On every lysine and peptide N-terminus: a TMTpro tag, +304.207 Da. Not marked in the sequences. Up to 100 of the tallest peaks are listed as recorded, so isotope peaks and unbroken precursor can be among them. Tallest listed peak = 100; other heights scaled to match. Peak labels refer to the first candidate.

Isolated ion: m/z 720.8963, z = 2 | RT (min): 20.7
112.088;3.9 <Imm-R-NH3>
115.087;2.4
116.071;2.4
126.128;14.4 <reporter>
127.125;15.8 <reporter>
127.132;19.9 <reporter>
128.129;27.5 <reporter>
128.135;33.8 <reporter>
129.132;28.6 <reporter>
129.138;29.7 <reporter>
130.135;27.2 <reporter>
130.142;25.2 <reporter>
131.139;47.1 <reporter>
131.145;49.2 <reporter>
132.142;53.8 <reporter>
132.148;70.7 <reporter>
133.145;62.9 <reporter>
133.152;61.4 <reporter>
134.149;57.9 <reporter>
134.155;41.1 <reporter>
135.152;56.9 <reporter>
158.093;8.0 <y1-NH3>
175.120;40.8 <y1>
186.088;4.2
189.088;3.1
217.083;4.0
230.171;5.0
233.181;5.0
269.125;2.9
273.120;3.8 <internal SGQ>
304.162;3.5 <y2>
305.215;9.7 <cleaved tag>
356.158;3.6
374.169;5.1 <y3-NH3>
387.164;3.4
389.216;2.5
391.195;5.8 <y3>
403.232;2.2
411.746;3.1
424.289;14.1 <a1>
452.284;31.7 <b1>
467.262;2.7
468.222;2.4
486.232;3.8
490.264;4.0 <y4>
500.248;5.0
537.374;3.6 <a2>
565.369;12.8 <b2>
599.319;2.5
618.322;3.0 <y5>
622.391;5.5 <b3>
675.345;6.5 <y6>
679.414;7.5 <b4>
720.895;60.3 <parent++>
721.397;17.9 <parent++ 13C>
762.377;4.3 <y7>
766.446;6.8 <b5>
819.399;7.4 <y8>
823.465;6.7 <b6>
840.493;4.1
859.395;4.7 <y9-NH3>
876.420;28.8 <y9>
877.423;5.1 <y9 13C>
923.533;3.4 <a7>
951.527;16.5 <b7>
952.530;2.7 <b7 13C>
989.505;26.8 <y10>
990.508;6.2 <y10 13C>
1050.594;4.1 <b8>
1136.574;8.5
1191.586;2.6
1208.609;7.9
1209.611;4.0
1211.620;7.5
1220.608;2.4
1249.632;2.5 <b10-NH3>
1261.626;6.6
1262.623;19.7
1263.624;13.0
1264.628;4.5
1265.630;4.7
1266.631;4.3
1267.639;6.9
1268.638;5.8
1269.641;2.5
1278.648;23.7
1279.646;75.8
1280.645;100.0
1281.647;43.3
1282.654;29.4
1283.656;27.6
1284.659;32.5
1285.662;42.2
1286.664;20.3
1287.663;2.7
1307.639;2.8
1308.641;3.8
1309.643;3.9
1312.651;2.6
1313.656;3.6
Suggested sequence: FIGGSGQVSER
Assignment confidence: secure
Other contenders: -
Modified residues: only the fixed ones; Monoisotopic mass: 1439.7693 Da; Matched intensity: 65%; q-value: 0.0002; Protein match: Amine oxidase [flavin-containing] B (Maob, Q8BW75); Organism: Mus musculus; Residues whose order the peaks leave open: none

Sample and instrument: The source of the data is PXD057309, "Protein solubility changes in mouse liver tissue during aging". Organism: Mus musculus. Liver fractions run on short gels, in-gel trypsin digestion, TMT 18-plex labelling, pooled, basic pH reverse-phase offline fractionation, nano C18 acidic LC-MS/MS (90 min) in data-dependent HCD mode. Sample conditions: run type: fraction series; material: liver; fraction: 40. Protein cleavage by trypsin. Instrument used: Orbitrap Exploris 480. Fragmentation used: HCD.